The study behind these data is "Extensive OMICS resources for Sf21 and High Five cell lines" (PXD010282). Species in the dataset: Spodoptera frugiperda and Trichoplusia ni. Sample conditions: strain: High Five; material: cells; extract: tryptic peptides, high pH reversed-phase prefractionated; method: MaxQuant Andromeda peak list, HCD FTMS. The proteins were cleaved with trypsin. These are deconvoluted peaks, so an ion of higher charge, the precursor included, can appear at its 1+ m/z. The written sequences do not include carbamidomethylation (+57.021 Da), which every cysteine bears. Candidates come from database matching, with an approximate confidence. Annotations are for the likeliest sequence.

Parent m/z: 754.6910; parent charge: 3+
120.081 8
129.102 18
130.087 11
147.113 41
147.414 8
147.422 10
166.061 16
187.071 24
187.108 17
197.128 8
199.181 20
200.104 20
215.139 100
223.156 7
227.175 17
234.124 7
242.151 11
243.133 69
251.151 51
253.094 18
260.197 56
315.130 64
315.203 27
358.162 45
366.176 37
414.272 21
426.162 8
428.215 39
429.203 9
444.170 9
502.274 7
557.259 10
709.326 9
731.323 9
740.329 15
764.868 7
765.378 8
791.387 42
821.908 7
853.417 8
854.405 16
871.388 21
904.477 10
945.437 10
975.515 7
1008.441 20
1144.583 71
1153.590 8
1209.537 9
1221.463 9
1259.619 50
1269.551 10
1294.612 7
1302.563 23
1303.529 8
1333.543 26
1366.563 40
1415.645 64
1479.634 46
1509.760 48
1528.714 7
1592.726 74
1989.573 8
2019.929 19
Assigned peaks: 215.139 a2, 1592.726 y13, 243.133 b2, 315.130 int DAQ, 1415.645 y12-CH4SO, 260.197 y2, 1479.634 y12, 358.162 b3, 147.113 y1, 1366.563 y11, 428.215 int DAQI, 1302.563 y11-CH4SO, 871.388 y7, 1008.441 y8, 2019.929 y17, 129.102 y1-H2O, 740.329 y12++, 130.087 y1-NH3, 557.259 b5, 731.323 y12-H2O++, 429.203 b4, 853.417 y14++
Best candidate: LEDAQIILDQDHYGM[+15.9949]EDIK [99%]
Modified residues: oxidation on M15
Error: -0.4 ppm
Bonds covered: 11 of 18
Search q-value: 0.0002
From protein: Lon protease homolog, mitochondrial (LOC113493795, A0A7E5VH18)
Location: 484-502
Organism: Trichoplusia ni